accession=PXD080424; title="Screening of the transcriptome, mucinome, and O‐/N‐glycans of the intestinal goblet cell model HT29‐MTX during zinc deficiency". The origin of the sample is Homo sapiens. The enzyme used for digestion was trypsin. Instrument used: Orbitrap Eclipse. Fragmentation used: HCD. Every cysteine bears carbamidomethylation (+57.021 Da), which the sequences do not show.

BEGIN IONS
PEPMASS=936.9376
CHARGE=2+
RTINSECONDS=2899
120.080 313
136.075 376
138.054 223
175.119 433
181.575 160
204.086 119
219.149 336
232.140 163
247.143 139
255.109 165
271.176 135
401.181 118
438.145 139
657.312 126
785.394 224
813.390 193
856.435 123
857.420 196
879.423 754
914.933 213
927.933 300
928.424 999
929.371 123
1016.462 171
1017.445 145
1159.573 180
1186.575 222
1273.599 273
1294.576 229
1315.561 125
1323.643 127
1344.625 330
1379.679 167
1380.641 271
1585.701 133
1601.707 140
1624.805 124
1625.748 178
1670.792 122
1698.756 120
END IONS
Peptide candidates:
1. N(deam)REQASGLCYNYQIR - 0.99
Chemical formula: C78H121N25O27S | Calculated mass: 1871.8584 Da | Precursor mass error: +1.2 ppm | Bonds covered: 9 of 14 | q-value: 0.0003 | Organism: Homo sapiens | Order taken from the database: R2-E3, G7-L8, Y10-Q13
Assigned peaks: 928.424 = precursor-NH3++, 879.423 = y14++, 175.119 = y1, 136.075 = immonium Y, 1344.625 = y11, 927.933 = precursor-H2O++, 1273.599 = y10, 1186.575 = y9, 857.420 = b8, 1016.462 = y7, 255.109 = b2-NH3, 1017.445 = b9, 438.145 = int. CYN, 271.176 = y2-NH3, 1585.701 = b13, 856.435 = y6, 1698.756 = b14, 401.181 = b3